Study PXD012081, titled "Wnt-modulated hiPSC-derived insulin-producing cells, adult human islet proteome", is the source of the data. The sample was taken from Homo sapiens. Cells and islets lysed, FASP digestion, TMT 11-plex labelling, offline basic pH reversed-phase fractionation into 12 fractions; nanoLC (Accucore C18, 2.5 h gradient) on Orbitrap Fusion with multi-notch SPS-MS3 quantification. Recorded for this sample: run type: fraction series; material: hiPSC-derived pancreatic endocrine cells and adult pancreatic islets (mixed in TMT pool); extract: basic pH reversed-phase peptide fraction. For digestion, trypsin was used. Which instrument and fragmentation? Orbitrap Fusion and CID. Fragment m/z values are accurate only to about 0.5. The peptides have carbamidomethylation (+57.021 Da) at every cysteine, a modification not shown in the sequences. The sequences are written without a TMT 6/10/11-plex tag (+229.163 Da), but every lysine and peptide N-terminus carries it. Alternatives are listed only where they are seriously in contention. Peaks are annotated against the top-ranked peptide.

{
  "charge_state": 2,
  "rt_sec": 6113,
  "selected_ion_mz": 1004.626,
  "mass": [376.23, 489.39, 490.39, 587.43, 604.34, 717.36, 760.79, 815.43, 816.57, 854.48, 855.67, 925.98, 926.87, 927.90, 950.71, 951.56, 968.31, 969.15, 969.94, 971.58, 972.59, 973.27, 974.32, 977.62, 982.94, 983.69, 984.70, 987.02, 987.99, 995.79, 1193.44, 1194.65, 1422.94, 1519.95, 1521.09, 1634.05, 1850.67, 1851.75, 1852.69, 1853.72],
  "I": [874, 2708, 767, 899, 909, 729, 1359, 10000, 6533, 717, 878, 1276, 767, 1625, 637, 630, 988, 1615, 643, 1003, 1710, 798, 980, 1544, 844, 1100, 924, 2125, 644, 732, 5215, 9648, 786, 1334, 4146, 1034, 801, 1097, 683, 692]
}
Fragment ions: 376.23 [y1] | 489.39 [y2] | 490.39 [y2 M+1] | 587.43 [b1] | 604.34 [y3] | 717.36 [y4] | 760.79 [b9^2] | 815.43 [b3] | 816.57 [b3 M+1] | 854.48 [y5] | 950.71 [y6-NH3] | 995.79 [p-H2O^2] | 1193.44 [y8] | 1519.95 [b9]
Peptide call: KLDPELHLDIK
P(correct): 99%
Molecular formula: C84[13C]12H161N18[15N]3O24
Monoisotopic mass: 2007.2337 Da
Species: Homo sapiens
Residues the ladder does not order: L2-D3, P4-L6